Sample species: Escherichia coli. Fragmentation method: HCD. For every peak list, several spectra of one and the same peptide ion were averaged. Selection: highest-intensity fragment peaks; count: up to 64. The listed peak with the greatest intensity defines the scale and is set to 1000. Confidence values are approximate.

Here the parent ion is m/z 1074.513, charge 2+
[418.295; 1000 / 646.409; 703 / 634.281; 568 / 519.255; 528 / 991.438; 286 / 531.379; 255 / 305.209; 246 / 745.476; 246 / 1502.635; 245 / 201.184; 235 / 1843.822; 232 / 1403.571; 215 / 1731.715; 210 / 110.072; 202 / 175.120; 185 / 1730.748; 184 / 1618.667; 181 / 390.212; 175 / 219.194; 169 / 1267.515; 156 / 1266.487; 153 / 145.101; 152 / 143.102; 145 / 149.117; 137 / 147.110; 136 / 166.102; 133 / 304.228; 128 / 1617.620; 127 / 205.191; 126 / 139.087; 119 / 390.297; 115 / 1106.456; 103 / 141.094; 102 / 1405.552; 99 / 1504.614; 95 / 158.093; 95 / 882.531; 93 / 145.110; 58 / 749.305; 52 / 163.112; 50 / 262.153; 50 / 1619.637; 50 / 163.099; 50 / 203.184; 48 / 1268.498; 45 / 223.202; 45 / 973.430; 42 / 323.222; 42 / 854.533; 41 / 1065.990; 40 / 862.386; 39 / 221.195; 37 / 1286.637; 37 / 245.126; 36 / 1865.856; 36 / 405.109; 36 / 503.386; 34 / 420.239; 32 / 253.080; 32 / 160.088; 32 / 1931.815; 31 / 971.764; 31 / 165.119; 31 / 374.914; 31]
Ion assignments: b1+ (418.295), b3+ (646.409), y5+ (634.281), y4+ (519.255), y8+ (991.438), b2+ (531.379), cleaved tag (305.209), b4+ (745.476), y12+ (1502.635), y11+ (1403.571), immonium H (110.072), y1+ (175.120), y14+ (1730.748), y3+ (390.212), y10+ (1266.487), y13+ (1617.620), a1+ (390.297), y9+ (1106.456), y1-NH3+ (158.093), b5+ (882.531), y6+ (749.305), y2+ (262.153), y8-H2O+ (973.430), a5+ (854.533), parent-NH3++ (1065.990), y7+ (862.386), b8+ (1286.637), y2-NH3+ (245.126), int(C[+57.0215]DE) (405.109), a2+ (503.386)
Candidate: [+304.2054]-LIDVHC[+57.0215]DEIDDEQSR
P(correct): 99%
Close rivals: nothing close
Mods: an iTRAQ 8-plex tag on the N-terminus and carbamidomethylation on C6
Share of listed intensity explained: 65%
Stretches of unproven order: none